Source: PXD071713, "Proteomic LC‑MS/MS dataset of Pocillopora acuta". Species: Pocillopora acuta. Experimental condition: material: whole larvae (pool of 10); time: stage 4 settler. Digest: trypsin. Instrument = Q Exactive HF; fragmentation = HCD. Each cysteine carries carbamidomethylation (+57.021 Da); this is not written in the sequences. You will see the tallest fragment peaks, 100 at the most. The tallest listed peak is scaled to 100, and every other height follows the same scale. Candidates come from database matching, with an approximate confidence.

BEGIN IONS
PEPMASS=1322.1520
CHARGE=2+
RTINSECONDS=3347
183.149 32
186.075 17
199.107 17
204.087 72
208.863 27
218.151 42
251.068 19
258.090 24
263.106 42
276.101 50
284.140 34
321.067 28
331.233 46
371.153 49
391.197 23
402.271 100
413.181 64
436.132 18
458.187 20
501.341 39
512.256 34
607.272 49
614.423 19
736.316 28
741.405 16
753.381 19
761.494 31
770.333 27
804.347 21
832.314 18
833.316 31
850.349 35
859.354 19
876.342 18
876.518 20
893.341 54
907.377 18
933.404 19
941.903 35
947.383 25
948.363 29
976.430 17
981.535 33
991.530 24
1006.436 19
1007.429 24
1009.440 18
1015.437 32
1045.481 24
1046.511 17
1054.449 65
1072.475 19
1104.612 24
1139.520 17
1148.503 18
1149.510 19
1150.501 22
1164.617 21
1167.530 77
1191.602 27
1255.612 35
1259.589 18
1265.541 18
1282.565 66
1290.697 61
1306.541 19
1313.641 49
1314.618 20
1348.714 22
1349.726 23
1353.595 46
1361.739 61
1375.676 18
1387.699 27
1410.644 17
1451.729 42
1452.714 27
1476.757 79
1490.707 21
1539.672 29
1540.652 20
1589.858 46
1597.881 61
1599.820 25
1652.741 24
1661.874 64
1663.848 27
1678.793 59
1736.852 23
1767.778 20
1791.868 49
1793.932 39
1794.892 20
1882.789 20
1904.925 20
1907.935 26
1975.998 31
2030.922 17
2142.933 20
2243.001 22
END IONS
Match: KFDTDENGFIDAGELDDFLVALAK, 0.90
Precursor mass error: +5.4 ppm
Matched intensity: 42%
Backbone bonds with an ion: 18 of 23
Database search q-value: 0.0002
Observed mass: 2642.289 Da
Residues the ladder does not order: K1-D3, T4-D5, G13-E14, A23-K24
Assigned peaks: y4 = 402.271, y14 = 1476.757, b10 = 1167.530, b11 = 1282.565, b9 = 1054.449, y13 = 1361.739, y12 = 1290.697, b5 = 607.272, p-17^2 = 1313.641, y3 = 331.233, y15 = 1589.858, b12 = 1353.595, y2 = 218.151, y17 = 1793.932, y5 = 501.341, b17^2 = 941.903, b7 = 850.349, b18^2 = 1015.437, y7 = 761.494, b14 = 1539.672, b6 = 736.316, b14^2 = 770.333, b15 = 1652.741, b3 = 391.197, b10-17 = 1150.501, y8 = 876.518, b17 = 1882.789, b19 = 2142.933, b16 = 1767.778, y6 = 614.423, b10-18 = 1149.510, b18-18^2 = 1006.436, b8 = 907.377, b21-17^2 = 1148.503, b11-17 = 1265.541